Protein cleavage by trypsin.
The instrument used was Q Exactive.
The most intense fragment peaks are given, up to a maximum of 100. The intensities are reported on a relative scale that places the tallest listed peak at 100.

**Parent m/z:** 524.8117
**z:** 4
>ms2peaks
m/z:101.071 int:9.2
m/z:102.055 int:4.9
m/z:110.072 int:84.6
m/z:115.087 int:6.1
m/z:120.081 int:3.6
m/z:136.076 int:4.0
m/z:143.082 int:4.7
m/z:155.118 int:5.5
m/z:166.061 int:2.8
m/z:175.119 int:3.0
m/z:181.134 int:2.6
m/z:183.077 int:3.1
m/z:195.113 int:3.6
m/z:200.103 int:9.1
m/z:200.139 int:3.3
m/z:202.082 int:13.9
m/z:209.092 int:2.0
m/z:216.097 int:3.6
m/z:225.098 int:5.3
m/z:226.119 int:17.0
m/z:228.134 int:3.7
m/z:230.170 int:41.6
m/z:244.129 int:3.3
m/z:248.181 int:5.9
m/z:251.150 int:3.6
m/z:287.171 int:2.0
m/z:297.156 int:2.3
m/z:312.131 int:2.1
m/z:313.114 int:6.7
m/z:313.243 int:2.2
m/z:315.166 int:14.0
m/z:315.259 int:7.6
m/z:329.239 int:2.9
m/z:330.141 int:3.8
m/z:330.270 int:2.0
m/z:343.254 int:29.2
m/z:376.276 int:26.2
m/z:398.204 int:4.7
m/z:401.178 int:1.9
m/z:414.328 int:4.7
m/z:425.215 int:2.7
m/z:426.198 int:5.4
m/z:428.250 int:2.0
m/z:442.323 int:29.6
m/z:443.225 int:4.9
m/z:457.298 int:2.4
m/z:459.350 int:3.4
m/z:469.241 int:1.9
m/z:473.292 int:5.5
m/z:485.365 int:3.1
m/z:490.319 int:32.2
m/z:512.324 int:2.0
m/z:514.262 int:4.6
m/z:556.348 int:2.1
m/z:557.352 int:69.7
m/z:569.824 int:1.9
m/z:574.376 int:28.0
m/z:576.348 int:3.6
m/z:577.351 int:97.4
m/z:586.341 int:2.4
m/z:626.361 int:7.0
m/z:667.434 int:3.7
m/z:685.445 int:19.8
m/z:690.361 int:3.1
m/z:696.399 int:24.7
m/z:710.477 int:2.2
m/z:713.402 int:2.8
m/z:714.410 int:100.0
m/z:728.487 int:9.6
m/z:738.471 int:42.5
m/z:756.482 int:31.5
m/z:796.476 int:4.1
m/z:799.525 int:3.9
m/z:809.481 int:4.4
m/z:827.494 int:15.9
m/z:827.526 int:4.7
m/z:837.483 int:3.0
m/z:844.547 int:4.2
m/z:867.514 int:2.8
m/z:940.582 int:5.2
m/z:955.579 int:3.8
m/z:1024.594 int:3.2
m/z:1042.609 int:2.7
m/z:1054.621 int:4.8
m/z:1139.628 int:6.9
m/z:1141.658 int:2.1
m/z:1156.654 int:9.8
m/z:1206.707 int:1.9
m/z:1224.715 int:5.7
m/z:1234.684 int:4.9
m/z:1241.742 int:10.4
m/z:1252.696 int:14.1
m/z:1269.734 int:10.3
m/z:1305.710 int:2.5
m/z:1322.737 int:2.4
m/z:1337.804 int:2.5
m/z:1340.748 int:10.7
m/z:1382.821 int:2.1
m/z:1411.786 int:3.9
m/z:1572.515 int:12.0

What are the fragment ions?
714.41 -> y4, 577.35 -> y3, 110.07 -> Imm-H, 738.47 -> b5-H2O, 230.17 -> cleaved tag, 490.32 -> y2, 756.48 -> b5, 376.28 -> y1, 696.40 -> y4-H2O, 685.45 -> b4, 827.49 -> y5, 315.17 -> int SNL, 202.08 -> int SN, 1340.75 -> y10, 1241.74 -> a10, 1269.73 -> b10, 1156.65 -> b9, 728.49 -> a5, 101.07 -> Imm-Q, 200.10 -> int AQ, 626.36 -> b10-H2O^2, 1139.63 -> b9-NH3, 115.09 -> int AA-CO, 473.29 -> y2-NH3, 225.10 -> int HS, 940.58 -> y6, 443.23 -> int QSNL, 1054.62 -> y7, 143.08 -> int AA, 827.53 -> b6, 809.48 -> y5-H2O, 799.53 -> a6, 1411.79 -> y11, 330.14 -> int QSN, 955.58 -> b7, 228.13 -> int NL, 667.43 -> b4-H2O, 216.10 -> int QS, 251.15 -> int IH, 200.14 -> int NL-CO, 1024.59 -> b8-H2O, 1042.61 -> b8, 1322.74 -> y10-H2O, 297.16 -> int SNL-H2O, 1382.82 -> b11, 312.13 -> int QSN-H2O, 1141.66 -> y8, 428.25 -> int SNLI, 401.18 -> int AQSN, 569.82 -> b9-H2O^2

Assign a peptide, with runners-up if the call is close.
- LVDK(tmt)AAQSNLIHSNK(tmt) 99%

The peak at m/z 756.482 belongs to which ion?
That peak, m/z 756.482, is b5: the first 5 residues (LVDKA), charge 1+.

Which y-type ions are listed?
y1, y2, y3, y4, y5, y6, y7, y8, y10 and y11.

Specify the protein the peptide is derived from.
Small ribosomal subunit protein bS20 (rpsT, Q99TR3), residues 56 to 70.

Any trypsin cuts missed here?
1, namely after K4.